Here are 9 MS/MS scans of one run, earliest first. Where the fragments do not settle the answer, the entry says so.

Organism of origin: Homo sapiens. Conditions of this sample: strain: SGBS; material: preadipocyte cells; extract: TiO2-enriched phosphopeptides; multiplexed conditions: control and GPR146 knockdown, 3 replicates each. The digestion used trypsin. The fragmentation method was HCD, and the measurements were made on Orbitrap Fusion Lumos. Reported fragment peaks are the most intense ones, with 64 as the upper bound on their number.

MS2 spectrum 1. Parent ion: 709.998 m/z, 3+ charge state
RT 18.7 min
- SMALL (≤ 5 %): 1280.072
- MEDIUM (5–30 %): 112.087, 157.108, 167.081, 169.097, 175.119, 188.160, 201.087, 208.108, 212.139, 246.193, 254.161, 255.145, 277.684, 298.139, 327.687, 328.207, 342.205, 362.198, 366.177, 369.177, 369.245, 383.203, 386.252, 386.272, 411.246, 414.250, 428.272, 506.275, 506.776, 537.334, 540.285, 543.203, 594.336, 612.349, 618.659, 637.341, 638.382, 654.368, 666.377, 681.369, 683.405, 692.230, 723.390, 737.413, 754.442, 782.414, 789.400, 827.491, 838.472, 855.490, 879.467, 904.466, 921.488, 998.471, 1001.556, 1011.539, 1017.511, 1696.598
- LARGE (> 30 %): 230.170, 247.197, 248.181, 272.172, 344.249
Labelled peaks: 112.087 imm. R-NH3, 157.108 y1-H2O+, 175.119 y1+, 230.170 cleaved tag, 254.161 y2-H2O+, 255.145 y2-NH3+, 272.172 y2+, 277.684 b3++, 298.139 internal PAE, 327.687 y5++, 342.205 b4++, 362.198 y6-H3PO4++, 369.177 internal PAEA, 383.203 internal PER, 386.272 b1+, 411.246 y3-NH3+, 428.272 y3+, 506.275 b8-H3PO4++, 537.334 b3-NH3+, 540.285 y4-NH3+, 637.341 y5-NH3+, 654.368 y5+, 666.377 b4-NH3+, 683.405 b4+, 723.390 y6-H3PO4+, 737.413 b5-NH3+, 754.442 b5+, 827.491 a6+, 855.490 b6+, 921.488 y8-H3PO4+, 1011.539 b8-H3PO4+
Rank 1: (+229.16)-RPAEATSS(+79.97)PTS(+79.97)PERPR
Conf.: very likely
Runners-up: (+229.16)-RPAEATS(+79.97)SPTS(+79.97)PERPR (long shot)
From protein: Multiple myeloma tumor-associated protein 2 (MMTAG2, Q9BU76) | Order not shown by the fragments: P2-A3, S7-S11, P12-E13

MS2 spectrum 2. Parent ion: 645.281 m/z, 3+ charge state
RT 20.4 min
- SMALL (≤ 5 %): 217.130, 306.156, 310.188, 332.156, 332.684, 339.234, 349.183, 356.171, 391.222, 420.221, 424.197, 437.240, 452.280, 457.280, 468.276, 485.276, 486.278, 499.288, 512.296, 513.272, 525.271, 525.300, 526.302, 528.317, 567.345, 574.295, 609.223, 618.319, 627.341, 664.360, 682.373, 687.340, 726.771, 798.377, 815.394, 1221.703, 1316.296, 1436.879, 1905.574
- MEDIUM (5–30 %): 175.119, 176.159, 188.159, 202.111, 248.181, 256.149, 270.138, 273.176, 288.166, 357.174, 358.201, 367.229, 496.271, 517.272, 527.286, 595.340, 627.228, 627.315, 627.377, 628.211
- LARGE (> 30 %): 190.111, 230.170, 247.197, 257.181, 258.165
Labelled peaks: 175.119 y1+, 230.170 cleaved tag, 332.156 y3-NH3+, 332.684 b4-H2O++, 339.234 a1+, 349.183 y3+, 367.229 b1+, 420.221 y4+, 468.276 a2+, 496.271 b2+, 517.272 y5+, 567.345 a3+, 595.340 b3+, 618.319 y6+, 664.360 b4-H2O+, 682.373 b4+, 687.340 y7-H3PO4+, 815.394 y8-H3PO4+
Rank 1: (+229.16)-HEVSAS(+79.97)TQS(+79.97)TPASSR
Conf.: toss-up
Runners-up: (+229.16)-HEVS(+79.97)ASTQS(+79.97)TPASSR (long shot); (+229.16)-HEVSAST(+79.97)QS(+79.97)TPASSR (long shot)
From protein: Spectrin beta chain, non-erythrocytic 1 (SPTBN1, Q01082)

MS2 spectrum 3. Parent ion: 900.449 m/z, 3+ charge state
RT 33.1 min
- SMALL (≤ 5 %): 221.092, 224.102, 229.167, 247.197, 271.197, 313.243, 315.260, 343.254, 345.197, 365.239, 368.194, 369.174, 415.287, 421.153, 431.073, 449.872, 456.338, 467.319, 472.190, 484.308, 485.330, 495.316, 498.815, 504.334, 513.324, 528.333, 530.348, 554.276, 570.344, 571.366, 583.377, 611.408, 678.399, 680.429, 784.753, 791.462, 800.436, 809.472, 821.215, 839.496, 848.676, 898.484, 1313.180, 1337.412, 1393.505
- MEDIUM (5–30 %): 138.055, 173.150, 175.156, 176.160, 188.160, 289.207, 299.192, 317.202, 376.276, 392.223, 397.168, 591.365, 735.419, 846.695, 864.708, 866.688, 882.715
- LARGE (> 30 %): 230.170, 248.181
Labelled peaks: 230.170 cleaved tag, 289.207 a1+, 317.202 b1+, 376.276 y1+, 485.330 a3+, 495.316 b3-H2O+, 498.815 b6-H3PO4++, 504.334 y2+, 513.324 b3+, 570.344 b4+, 591.365 y3+, 678.399 y4+, 735.419 y5+, 898.484 y6+
Rank 1: (+229.16)-SPVGK(+229.16)S(+79.97)PPSTGS(+79.97)TYGSSQK(+229.16)
Conf.: long shot
Runners-up: (+229.16)-SPVGK(+229.16)S(+79.97)PPS(+79.97)TGSTYGSSQK(+229.16) (long shot); (+229.16)-SPVGK(+229.16)S(+79.97)PPST(+79.97)GSTYGSSQK(+229.16) (long shot); (+229.16)-SPVGK(+229.16)S(+79.97)PPSTGST(+79.97)YGSSQK(+229.16) (long shot)

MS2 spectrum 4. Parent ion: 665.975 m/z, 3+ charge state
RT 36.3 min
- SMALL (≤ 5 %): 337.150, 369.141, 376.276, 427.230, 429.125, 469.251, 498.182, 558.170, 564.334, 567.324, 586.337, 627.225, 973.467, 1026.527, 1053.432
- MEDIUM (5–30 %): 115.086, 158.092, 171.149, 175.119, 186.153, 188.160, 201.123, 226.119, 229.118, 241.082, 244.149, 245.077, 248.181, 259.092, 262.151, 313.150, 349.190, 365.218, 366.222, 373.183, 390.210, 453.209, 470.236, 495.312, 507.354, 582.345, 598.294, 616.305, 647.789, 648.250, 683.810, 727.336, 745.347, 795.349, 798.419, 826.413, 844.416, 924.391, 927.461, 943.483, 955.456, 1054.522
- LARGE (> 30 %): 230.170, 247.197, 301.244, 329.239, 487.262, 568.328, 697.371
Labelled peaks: 158.092 y1-NH3+, 175.119 y1+, 201.123 internal EV-CO, 226.119 internal PQ, 229.118 internal EV, 230.170 cleaved tag, 241.082 internal EE-H2O, 245.077 internal DE, 259.092 internal EE, 262.151 y2+, 301.244 a1+, 313.150 internal PQS, 329.239 b1+, 390.210 y3+, 469.251 y4-H2O+, 470.236 y4-NH3+, 487.262 y4+, 495.312 b3-H3PO4+, 582.345 b4-H3PO4+, 598.294 y5-H2O+, 616.305 y5+, 697.371 b5-H3PO4+, 727.336 y6-H2O+, 745.347 y6+, 795.349 b5+, 826.413 b6-H3PO4+, 844.416 y7+, 924.391 b6+, 943.483 y8+, 955.456 b7-H3PO4+, 1053.432 b7+, 1054.522 b8-H3PO4+
Rank 1: (+229.16)-VPS(+79.97)SDEEVVEEPQSR
Conf.: likely
Runners-up: (+229.16)-VPSS(+79.97)DEEVVEEPQSR (long shot)
From protein: 182 kDa tankyrase-1-binding protein (TNKS1BP1, Q9C0C2)

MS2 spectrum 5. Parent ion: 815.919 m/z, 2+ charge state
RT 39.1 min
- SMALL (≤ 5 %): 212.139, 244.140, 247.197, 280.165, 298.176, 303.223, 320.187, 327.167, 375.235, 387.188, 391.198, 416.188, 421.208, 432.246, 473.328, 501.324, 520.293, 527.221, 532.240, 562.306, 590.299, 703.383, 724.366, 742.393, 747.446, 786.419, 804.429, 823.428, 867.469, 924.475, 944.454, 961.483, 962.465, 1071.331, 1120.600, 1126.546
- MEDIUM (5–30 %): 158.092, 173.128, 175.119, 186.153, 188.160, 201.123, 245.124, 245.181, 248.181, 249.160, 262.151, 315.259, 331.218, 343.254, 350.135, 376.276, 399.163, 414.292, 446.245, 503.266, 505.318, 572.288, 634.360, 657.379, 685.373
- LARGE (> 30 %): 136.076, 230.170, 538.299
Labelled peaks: 230.170 cleaved tag, 315.259 a1+, 343.254 b1+, 376.276 y1+, 414.292 b2+, 473.328 a3+, 501.324 b3+, 505.318 y2+, 634.360 y3+, 747.446 y4+, 786.419 b6-H3PO4+
Rank 1: (+229.16)-LASTS(+79.97)DIEEK(+229.16)
Conf.: toss-up
Runners-up: (+229.16)-LAST(+79.97)SDIEEK(+229.16) (long shot)
From protein: Protein phosphatase 1 regulatory subunit 12A (PPP1R12A, O14974)

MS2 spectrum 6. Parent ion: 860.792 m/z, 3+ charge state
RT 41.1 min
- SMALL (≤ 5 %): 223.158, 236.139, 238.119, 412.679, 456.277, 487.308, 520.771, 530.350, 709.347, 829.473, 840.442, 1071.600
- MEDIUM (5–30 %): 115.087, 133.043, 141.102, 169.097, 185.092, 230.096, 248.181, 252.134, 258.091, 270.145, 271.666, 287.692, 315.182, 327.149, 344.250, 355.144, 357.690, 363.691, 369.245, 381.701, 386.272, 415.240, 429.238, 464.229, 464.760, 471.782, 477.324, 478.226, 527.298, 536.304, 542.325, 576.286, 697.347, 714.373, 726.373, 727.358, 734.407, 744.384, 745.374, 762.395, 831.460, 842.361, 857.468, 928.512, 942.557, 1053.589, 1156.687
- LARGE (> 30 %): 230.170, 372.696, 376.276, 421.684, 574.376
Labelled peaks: 133.043 imm. C(cam), 141.102 internal PA-CO, 169.097 internal PA, 230.096 internal PC(+57.02)-CO, 230.170 cleaved tag, 252.134 internal PAT-H2O, 258.091 internal PC(+57.02), 270.145 internal PAT, 271.666 b3-H3PO4++, 287.692 y3++, 315.182 b4-H3PO4++, 355.144 internal PPC(+57.02), 372.696 b5-H3PO4++, 376.276 y1+, 386.272 b1+, 412.679 b5-H2O++, 421.684 b5++, 429.238 b6-H3PO4++, 456.277 b2-NH3+, 464.760 y6++, 477.324 y2+, 478.226 b6++, 536.304 b8-H3PO4++, 542.325 b3-H3PO4+, 574.376 y3+, 576.286 b8-H2O++, 734.407 y4+, 744.384 b5-H3PO4+, 831.460 y5+, 842.361 b5+, 857.468 b6-H3PO4+, 928.512 y6+, 1071.600 b8-H3PO4+
Rank 1: (+229.16)-RSS(+79.97)SDLITLPATTPPC(+57.02)PTK(+229.16)
Conf.: likely
Runners-up: (+229.16)-RS(+79.97)SSDLITLPATTPPC(+57.02)PTK(+229.16) (long shot); (+229.16)-RSSS(+79.97)DLITLPATTPPC(+57.02)PTK(+229.16) (long shot)
From protein: SH3 and PX domain-containing protein 2A (SH3PXD2A, Q5TCZ1)

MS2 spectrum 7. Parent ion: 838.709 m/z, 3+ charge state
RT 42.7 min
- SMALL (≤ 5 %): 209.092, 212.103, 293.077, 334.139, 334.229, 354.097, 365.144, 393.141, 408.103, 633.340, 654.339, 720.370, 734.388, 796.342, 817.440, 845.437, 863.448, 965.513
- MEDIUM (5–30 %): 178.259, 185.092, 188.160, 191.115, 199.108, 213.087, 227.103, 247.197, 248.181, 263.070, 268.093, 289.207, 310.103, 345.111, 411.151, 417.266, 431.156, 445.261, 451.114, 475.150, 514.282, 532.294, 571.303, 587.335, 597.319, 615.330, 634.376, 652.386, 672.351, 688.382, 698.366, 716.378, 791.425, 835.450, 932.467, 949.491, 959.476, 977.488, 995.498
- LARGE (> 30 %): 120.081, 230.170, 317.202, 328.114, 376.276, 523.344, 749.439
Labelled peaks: 120.081 imm. F, 185.092 internal PD-CO, 199.108 internal EP-CO, 209.092 internal EP-H2O, 212.103 internal NP, 213.087 internal PD, 227.103 internal EP, 230.170 cleaved tag, 263.070 internal DM(+15.99), 289.207 a1+, 317.202 b1+, 328.114 internal PDD, 376.276 y1+, 417.266 a2+, 445.261 b2+, 475.150 internal PDDM(+15.99), 514.282 b3-H2O+, 523.344 y2+, 532.294 b3+, 615.330 b4-H2O+, 633.340 b4+, 634.376 y3-H2O+, 652.386 y3+, 716.378 b5-H3PO4+, 749.439 y4+, 796.342 b5-H2O+, 863.448 b6-H3PO4+, 965.513 y6+, 977.488 b7-H3PO4+
Rank 1: (+229.16)-SQSTT(+79.97)FNPDDM(+15.99)SEPEFK(+229.16)
Conf.: very likely
Runners-up: (+229.16)-SQSTTFNPDDM(+15.99)S(+79.97)EPEFK(+229.16) (long shot); (+229.16)-SQST(+79.97)TFNPDDM(+15.99)SEPEFK(+229.16) (long shot)
From protein: Liprin-beta-1 (PPFIBP1, Q86W92) | Order not shown by the fragments: T5-M11, S12-E13

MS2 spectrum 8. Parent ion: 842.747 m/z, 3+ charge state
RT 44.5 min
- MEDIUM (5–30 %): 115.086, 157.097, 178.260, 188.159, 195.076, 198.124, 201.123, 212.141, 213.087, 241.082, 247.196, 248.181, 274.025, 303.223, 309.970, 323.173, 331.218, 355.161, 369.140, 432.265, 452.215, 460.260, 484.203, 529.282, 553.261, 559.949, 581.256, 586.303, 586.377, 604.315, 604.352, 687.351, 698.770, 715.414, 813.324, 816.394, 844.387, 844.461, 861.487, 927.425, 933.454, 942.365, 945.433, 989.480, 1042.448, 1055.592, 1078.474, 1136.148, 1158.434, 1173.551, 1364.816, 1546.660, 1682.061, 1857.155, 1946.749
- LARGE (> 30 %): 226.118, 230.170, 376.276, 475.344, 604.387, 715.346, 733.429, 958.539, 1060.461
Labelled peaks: 198.124 internal PQ-CO, 201.123 internal IS, 226.118 internal PQ, 230.170 cleaved tag, 303.223 a1+, 323.173 internal PPQ, 331.218 b1+, 355.161 internal PQE, 376.276 y1+, 432.265 a2+, 452.215 internal PPQE, 460.260 b2+, 475.344 y2+, 484.203 internal PQEE, 529.282 b3-H3PO4+, 581.256 internal PPQEE, 586.303 b4-H3PO4+, 586.377 y3-H2O+, 604.387 y3+, 715.346 b5-H3PO4+, 715.414 y4-H2O+, 733.429 y4+, 813.324 b5+, 844.387 b6-H3PO4+, 844.461 y5-NH3+, 861.487 y5+, 942.365 b6+, 945.433 b7-H3PO4+, 958.539 y6+, 1055.592 y7+, 1060.461 b8-H3PO4+, 1158.434 b8+, 1173.551 b9-H3PO4+
Rank 1: (+229.16)-TES(+79.97)GEETDLISPPQEEVK(+229.16)
Conf.: near certain
From protein: Trans-Golgi network integral membrane protein 2 (TGOLN2, O43493) | Order not shown by the fragments: S3-E5, T7-D8, L9-S11

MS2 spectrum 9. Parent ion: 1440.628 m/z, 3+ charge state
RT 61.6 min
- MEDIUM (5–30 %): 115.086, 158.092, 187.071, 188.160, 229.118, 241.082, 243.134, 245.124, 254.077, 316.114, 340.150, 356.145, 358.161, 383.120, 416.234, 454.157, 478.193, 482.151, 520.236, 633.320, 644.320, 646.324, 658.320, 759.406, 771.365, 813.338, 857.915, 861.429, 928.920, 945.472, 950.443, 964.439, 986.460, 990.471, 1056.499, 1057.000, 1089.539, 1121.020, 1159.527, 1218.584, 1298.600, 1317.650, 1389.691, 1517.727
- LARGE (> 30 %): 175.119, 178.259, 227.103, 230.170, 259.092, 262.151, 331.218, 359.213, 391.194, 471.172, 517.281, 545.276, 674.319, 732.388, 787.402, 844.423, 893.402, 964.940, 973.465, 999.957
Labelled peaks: 158.092 y1-NH3+, 175.119 y1+, 187.071 internal GE, 227.103 internal PE, 229.118 internal VE, 230.170 cleaved tag, 241.082 internal EE-H2O, 243.134 internal EL, 245.124 y2-NH3+, 259.092 internal EE, 262.151 y2+, 316.114 internal GEE, 331.218 a1+, 340.150 internal EVE-H2O, 356.145 internal PEE, 358.161 internal EVE, 359.213 b1+, 391.194 y3+, 416.234 b2+, 471.172 internal PEED, 517.281 a3+, 520.236 y4+, 545.276 b3+, 633.320 y5+, 646.324 a4+, 658.320 b10++, 674.319 b4+, 732.388 y6+, 759.406 a5+, 771.365 b12++, 787.402 b5+, 844.423 b6+, 861.429 y7+, 893.402 b14++, 928.920 b15++, 945.472 a7+, 964.439 b16++, 964.940 b16++ iso1, 973.465 b7+, 990.471 y8+, 999.957 b17++, 1056.499 b18++, 1057.000 b18++ iso1, 1089.539 y9+, 1121.020 b19++, 1159.527 b9+, 1218.584 y10+, 1298.600 b10-NH3+, 1317.650 y11+, 1517.727 y13+
Rank 1: (+229.16)-EGEELGEGERPEEDAAALELS(+79.97)S(+79.97)DEAVEVEEVIEESR
Conf.: near certain
From protein: Caveolae-associated protein 1 (CAVIN1, Q6NZI2) | Order not shown by the fragments: G8-E9, P11-E12, E13-D14, L20-D23, E24-A25